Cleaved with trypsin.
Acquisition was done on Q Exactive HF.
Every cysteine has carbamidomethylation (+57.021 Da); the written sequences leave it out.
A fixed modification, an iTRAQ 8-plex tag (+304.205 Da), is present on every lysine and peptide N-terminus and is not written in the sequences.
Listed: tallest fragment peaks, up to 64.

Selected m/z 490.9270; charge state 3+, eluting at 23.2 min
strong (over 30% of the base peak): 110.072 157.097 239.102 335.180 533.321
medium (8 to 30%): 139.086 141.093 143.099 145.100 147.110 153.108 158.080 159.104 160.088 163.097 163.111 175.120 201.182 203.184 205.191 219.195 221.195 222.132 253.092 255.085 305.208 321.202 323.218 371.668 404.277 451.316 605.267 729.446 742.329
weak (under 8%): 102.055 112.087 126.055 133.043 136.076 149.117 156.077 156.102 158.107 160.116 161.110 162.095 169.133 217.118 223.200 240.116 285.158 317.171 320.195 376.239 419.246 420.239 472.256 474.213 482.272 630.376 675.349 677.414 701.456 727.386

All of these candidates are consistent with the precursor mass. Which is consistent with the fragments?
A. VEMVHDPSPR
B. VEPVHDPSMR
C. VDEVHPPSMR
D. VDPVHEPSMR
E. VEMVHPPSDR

B
Matches among the b and y ions: 3 for A, 8 for B, 2 for C, 2 for D and 3 for E.

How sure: 0.98
Ion assignments: 110.07: imm. H, 533.32: b2, 404.28: b1, 175.12: y1, 371.67: y6++, 729.45: b4, 742.33: y6, 605.27: y5, 102.06: imm. E, 630.38: b3, 482.27: b6-H2O++, 112.09: imm. R-NH3